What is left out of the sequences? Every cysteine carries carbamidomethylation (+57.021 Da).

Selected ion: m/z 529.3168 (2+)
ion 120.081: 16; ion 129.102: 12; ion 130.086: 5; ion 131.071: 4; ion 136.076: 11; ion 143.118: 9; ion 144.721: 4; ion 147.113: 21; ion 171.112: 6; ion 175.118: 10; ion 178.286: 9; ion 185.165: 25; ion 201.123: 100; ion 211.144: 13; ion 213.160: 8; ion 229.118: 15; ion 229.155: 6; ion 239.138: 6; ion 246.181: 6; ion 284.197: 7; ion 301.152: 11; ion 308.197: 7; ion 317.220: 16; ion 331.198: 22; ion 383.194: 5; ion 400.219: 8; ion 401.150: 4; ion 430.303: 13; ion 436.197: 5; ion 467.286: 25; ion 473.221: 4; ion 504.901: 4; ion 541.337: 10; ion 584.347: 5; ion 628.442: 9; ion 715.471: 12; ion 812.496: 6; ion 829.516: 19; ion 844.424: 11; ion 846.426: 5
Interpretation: DLNSVVIAVK
Posterior probability: 99%
Not ruled out: n/a
PTMs: none; Molecular formula: C47H84N12O15; Calculated mass: 1056.6179 Da; Matched intensity: 64%; Bond coverage: 7 of 9; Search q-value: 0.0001; Protein: Phosphofurin acidic cluster sorting protein 1 (PACS1, Q6VY07); Location: 137-146; Protein's organism: Homo sapiens; Neutral mass: 1056.619 Da
Explained peaks: 129.102 = y1-H2O | 130.086 = y1-NH3 | 143.118 = AV-CO internal | 147.113 = y1 | 171.112 = AV internal | 185.165 = VI-CO internal | 201.123 = a2 | 213.160 = VI internal | 229.118 = b2 | 229.155 = y2-NH3 | 246.181 = y2 | 284.197 = VIA internal | 301.152 = NSV internal | 317.220 = y3 | 400.219 = NSVV internal | 430.303 = y4 | 628.442 = y6 | 715.471 = y7 | 812.496 = y8-NH3 | 829.516 = y8

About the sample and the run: The origin of the sample is Homo sapiens. The protease used was trypsin. The instrument in this experiment was Orbitrap Fusion Lumos; ions were fragmented by HCD.